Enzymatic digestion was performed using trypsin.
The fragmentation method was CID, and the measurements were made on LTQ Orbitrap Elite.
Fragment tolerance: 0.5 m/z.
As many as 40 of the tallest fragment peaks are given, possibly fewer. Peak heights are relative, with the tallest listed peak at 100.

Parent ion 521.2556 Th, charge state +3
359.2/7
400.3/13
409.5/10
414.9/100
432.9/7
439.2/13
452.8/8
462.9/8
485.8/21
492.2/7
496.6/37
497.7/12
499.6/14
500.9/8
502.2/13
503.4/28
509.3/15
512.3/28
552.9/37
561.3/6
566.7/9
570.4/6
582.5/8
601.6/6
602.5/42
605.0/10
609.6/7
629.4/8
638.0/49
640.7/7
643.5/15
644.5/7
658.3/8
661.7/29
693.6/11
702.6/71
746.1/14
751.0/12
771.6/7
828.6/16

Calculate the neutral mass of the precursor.
Neutral mass: 1560.745 Da; formula: (m/z − 1.00728) × 3.

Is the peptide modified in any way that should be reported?
No reportable modification.

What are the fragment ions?
m/z 359.2: b4
m/z 452.8: y8^2
m/z 503.4: y9^2
m/z 552.9: y10^2
m/z 602.5: y11^2
m/z 638.0: y12^2
m/z 658.3: b7
m/z 702.6: y13^2
m/z 746.1: y14^2

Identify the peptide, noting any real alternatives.
  ASEAVVTGDYDAVHK 0.99

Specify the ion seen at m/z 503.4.
The peak at m/z 503.4 belongs to y9^2, i.e. the last 9 residues (TGDYDAVHK), charge 2+.

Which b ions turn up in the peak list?
b4 and b7.